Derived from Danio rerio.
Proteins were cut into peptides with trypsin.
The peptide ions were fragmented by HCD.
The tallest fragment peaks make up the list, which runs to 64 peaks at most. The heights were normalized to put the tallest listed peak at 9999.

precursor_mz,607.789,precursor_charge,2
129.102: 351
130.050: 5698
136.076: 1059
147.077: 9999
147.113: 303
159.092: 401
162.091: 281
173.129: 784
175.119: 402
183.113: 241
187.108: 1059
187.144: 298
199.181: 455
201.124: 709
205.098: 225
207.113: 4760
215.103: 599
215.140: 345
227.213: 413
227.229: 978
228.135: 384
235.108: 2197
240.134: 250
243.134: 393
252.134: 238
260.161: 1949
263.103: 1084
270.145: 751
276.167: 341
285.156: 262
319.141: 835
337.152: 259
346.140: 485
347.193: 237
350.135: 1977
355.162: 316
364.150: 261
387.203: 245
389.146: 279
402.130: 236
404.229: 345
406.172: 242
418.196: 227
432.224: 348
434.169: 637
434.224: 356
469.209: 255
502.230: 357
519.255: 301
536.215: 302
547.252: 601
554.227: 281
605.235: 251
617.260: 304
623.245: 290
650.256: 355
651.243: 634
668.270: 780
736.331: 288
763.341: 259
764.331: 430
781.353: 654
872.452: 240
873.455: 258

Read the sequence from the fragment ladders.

Precursor record: m/z 607.789 | charge 2+ | neutral mass 1213.563 Da.

y series, read from the C-terminus, beginning at water plus a proton (19.018):
y1 147.077: +128.059 = Q
y2 260.161: +113.084 = L/I
y3 347.193: +87.032 = S
y4 434.224: +87.031 = S
The gap from the last y ion to the whole peptide (MH+) is 780.35, which corresponds to a gap of unknown composition

Reading the b ions from the N-terminus, with a proton (1.007) as the start:
b2 235.108: +234.101 = possibly A + Y, or F + S, or H + P
b3 350.135: +115.027 = D
b5 554.227: +204.092 = possibly F + G
b6 668.270: +114.043 = N
b7 781.353: +113.083 = L/I

Combined: <gap 234.101>D<gap 204.092>NLSSLQ. These steps give only the mass of each gap. Read L as L or I.

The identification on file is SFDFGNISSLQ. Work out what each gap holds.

Gap 234.101 -> SF (234.100)
Gap 204.092 -> FG (204.090)
Calculated mass 1213.562 Da; observed 1213.563 Da.

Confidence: firm, 99%
Explained peaks: 130.05 (y1-NH3) | 147.08 (y1) | 173.13 (internal-IS-CO) | 183.11 (internal-IS-H2O) | 201.12 (internal-IS) | 205.10 (internal-FG) | 207.11 (a2) | 228.14 (internal-NI) | 235.11 (b2) | 243.13 (y2-NH3) | 260.16 (y2) | 263.10 (internal-FD) | 285.16 (internal-GNI) | 319.14 (internal-FGN) | 347.19 (y3) | 350.14 (b3) | 432.22 (internal-FGNI) | 434.17 (internal-DFGN) | 434.22 (y4) | 536.22 (b5-H2O) | 554.23 (b5) | 650.26 (b6-H2O) | 651.24 (b6-NH3) | 668.27 (b6) | 763.34 (b7-H2O) | 764.33 (b7-NH3) | 781.35 (b7)